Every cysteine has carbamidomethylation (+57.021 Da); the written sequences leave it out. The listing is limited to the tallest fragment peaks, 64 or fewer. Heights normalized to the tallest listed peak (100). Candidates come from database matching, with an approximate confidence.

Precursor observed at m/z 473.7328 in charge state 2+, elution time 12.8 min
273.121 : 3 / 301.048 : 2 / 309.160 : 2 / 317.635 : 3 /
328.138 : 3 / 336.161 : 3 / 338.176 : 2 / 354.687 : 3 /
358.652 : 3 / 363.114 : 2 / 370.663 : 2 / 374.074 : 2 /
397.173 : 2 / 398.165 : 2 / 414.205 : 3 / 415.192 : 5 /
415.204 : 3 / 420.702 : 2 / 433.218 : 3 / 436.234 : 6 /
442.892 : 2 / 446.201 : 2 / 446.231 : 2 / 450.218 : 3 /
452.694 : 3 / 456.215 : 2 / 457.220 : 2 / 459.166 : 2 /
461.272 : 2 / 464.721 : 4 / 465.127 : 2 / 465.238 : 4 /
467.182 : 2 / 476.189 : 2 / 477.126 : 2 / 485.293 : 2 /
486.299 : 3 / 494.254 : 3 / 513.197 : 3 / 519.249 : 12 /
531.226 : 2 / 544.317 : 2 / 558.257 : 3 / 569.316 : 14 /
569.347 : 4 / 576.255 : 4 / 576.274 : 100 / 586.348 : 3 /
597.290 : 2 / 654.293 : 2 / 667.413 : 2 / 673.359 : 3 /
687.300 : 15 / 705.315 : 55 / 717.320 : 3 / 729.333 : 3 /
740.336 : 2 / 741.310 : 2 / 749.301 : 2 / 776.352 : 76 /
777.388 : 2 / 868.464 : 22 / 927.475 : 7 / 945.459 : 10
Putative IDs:
1. GLAEGSQER, probability 99%
Share of listed intensity explained: 60% | Bond coverage: 4 of 8 | From protein: Uncharacterized protein (CCNA_02290, A0A0H3C8P7) | Protein's organism: Caulobacter vibrioides | Observed mass: 945.451 Da
Peaks accounted for:
ion	m/z
y5	576.274
y7	776.352
y6	705.315
y6-H2O	687.300
y4	519.249
y3-NH3	415.192
prec-H2O^2+	464.721
int GSQ	273.121
y3-H2O	414.205
y5-H2O	558.257

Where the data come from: Organism: Caulobacter vibrioides NA1000. Experimental condition: strain: NA1000; material: whole cells. Digestion of the proteins employed trypsin. Analysis was carried out on timsTOF Pro.